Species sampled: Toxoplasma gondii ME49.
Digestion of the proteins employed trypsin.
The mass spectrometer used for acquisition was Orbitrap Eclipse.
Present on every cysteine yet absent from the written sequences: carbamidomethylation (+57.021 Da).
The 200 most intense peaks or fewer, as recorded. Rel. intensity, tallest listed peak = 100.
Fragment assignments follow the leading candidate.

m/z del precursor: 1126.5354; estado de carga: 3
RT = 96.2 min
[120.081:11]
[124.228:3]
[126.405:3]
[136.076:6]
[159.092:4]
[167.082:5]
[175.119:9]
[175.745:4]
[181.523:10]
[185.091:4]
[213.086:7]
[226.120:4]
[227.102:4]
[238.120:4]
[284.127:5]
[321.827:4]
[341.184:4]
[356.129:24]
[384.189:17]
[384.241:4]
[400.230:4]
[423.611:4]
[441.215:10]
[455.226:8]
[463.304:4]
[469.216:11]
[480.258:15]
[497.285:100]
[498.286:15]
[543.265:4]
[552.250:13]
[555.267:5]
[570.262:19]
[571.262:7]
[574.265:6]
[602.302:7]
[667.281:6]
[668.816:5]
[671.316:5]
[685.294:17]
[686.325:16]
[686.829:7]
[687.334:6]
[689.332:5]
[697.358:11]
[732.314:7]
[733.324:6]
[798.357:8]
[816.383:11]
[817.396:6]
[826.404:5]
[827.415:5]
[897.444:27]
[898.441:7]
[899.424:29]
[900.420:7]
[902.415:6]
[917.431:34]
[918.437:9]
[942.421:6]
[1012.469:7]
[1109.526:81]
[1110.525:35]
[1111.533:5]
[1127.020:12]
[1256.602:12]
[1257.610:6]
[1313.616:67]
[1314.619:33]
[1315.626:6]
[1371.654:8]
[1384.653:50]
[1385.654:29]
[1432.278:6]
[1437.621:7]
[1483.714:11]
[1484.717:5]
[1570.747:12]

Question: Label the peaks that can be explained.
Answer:
ion	m/z
imm. F	120.081
int PS-H2O	167.082
y1	175.119
int PS	185.091
int PD	213.086
int PQ	226.120
b2	227.102
int PDA	284.127
b3-H2O	356.129
int PSAQ	384.189
y3	400.230
int PSAQA	455.226
b4-H2O	469.216
y4-NH3	480.258
y4	497.285
y4 iso1	498.286
y10++	555.267
b5-H2O	570.262
b5-H2O iso1	571.262
b6-H2O	685.294
y6	697.358
b7	816.383
y7	826.404
y8	897.444
y8 iso1	898.441
b8-H2O	899.424
b8-H2O iso1	900.420
b8	917.431
b8 iso1	918.437
y9	1012.469
y10	1109.526
y10 iso1	1110.525
y10 iso2	1111.533
y11	1256.602
y11 iso1	1257.610
y12	1313.616
y12 iso1	1314.619
y12 iso2	1315.626
b13	1371.654
y13	1384.653
y13 iso1	1385.654
y14	1483.714
y14 iso1	1484.717
y15	1570.747

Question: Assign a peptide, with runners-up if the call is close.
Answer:
* EPM(ox)LTDLTPSAQAFSTTSVAGFPDAEAEPPQR (confidence 99%)